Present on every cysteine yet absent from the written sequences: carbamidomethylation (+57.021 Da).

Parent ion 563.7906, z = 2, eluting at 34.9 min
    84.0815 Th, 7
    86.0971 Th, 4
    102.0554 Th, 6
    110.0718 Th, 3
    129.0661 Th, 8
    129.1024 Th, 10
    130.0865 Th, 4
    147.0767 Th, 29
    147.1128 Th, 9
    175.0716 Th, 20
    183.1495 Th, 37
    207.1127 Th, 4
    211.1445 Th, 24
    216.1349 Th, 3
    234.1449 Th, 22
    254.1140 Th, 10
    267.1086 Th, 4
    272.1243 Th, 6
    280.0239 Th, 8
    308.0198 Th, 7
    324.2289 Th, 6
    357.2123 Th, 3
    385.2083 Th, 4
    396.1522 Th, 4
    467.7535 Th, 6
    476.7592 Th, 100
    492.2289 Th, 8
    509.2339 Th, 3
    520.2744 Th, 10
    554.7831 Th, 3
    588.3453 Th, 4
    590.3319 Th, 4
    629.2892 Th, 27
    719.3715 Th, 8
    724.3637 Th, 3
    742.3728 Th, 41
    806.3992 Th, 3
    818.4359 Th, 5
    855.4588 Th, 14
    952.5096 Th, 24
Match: SSPILHEESK (prob. 0.99)
Mods: none
Calculated mass: 1125.5666 Da
Error: +0.0 ppm
Share of listed intensity explained: 92%
Bonds covered: 8 of 9
Residues whose order the peaks leave open: none
Annotated peaks: 84.0815 is immonium K-NH3, 86.0971 is immonium L/I, 102.0554 is immonium E, 110.0718 is immonium H, 129.1024 is y_1-H2O, 130.0865 is y_1-NH3, 147.0767 is a_2, 147.1128 is y_1, 175.0716 is b_2, 183.1495 is internal PI-CO, 211.1445 is internal PI, 216.1349 is y_2-H2O, 234.1449 is y_2, 254.1140 is b_3-H2O, 267.1086 is internal HE, 272.1243 is b_3, 324.2289 is internal PIL, 357.2123 is a_4, 385.2083 is b_4, 396.1522 is internal HEE, 467.7535 is y_8-H2O++, 476.7592 is y_8++, 492.2289 is y_4, 509.2339 is internal LHEE, 520.2744 is y_9++, 554.7831 is prec-H2O++, 590.3319 is internal PILHE, 629.2892 is y_5, 719.3715 is internal PILHEE, 724.3637 is y_6-H2O, 742.3728 is y_6, 855.4588 is y_7, 952.5096 is y_8

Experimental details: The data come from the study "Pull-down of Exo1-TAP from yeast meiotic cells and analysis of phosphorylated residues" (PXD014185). Taxon: Saccharomyces cerevisiae. TAP pull-down on IgG magnetic beads with benzonase, SDS-PAGE, Exo1-TAP band excised, in-gel trypsin/LysC digestion; nanoLC C18 91 min gradient, Q Exactive HF-X, top20 HCD DDA. Experimental condition: strain: VBD2070; material: meiotic cells; genotype: ndt80 deletion, Exo1-TAP, inducible CDC5; treatment: CDC5 induction; time: 8 h 15 min in meiosis (1 h 15 min after CDC5 induction); medium: sporulation medium; extract: Exo1-TAP pull-down, excised gel band. The proteins were cleaved with trypsin. Instrument: Q Exactive HF-X, HCD.